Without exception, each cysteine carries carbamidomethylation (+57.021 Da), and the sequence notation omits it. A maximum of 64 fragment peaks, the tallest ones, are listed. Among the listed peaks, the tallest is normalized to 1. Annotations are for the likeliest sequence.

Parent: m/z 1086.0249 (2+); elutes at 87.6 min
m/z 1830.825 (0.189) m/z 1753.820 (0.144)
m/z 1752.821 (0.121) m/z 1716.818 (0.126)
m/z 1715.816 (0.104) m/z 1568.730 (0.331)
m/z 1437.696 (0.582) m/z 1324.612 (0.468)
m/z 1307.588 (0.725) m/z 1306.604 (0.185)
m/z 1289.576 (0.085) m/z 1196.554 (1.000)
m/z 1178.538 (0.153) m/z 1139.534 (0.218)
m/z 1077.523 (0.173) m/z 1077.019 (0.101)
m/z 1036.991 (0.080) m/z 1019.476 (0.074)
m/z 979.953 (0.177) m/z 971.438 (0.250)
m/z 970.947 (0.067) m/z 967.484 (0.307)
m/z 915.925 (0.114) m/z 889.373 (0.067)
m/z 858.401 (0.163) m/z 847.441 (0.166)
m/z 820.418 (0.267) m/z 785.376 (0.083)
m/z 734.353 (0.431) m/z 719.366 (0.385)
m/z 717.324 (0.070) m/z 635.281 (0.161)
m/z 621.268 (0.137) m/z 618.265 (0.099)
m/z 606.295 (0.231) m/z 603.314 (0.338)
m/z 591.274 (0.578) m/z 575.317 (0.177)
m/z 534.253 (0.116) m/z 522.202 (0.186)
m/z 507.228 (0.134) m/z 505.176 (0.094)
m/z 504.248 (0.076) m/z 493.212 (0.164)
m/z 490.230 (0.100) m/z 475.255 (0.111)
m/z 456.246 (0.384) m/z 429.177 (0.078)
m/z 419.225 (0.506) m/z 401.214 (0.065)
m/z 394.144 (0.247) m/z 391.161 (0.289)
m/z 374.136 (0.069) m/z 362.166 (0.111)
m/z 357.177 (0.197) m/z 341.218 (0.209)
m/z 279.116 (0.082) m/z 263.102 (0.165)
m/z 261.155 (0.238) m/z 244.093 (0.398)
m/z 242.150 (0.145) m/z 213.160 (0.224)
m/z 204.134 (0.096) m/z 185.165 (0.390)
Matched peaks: {"204.134": "y2", "261.155": "y3", "419.225": "y5", "534.253": "y6", "591.274": "y7", "719.366": "y8", "820.418": "y9", "967.484": "y10", "1139.534": "y12", "1196.554": "y13", "1324.612": "y14", "1437.696": "y15", "1568.730": "y16", "1715.816": "y17", "858.401": "y17 2+", "1830.825": "y18", "915.925": "y18 2+", "979.953": "y19 2+", "213.160": "b2", "341.218": "b3", "456.246": "b4", "603.314": "b5", "734.353": "b6", "847.441": "b7", "1752.821": "b16", "401.214": "y5-H2O", "1178.538": "y13-H2O", "1306.604": "y14-H2O", "1307.588": "y14-NH3", "970.947": "y19-H2O 2+", "971.438": "y19-NH3 2+", "717.324": "b6-NH3", "185.165": "a2", "575.317": "a5", "1077.019": "precursor-H2O 2+", "1077.523": "precursor-NH3 2+", "242.150": "internal IQ", "244.093": "internal QD", "263.102": "internal DF", "279.116": "internal FM", "357.177": "internal IQD", "391.161": "internal QDF", "394.144": "internal DFM", "504.248": "internal IQDF", "507.228": "internal DFMI", "522.202": "internal QDFM", "1716.818": "y17 M+1", "1753.820": "b16 M+1"}
Candidates, best first:
#1 VIQDFMIQGGDFTKGDGTGGK [99%]
Mods: none
Elemental formula: C94H147N25O32S
Precursor mass error: -0.6 ppm
Species: Nematostella vectensis

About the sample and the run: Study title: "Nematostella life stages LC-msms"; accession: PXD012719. Source organism: Nematostella vectensis. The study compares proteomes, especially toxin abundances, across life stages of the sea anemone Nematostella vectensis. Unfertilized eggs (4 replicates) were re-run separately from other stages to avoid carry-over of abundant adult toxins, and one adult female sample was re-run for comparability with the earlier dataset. enzyme=trypsin. Instrument: Q Exactive; fragmentation: HCD.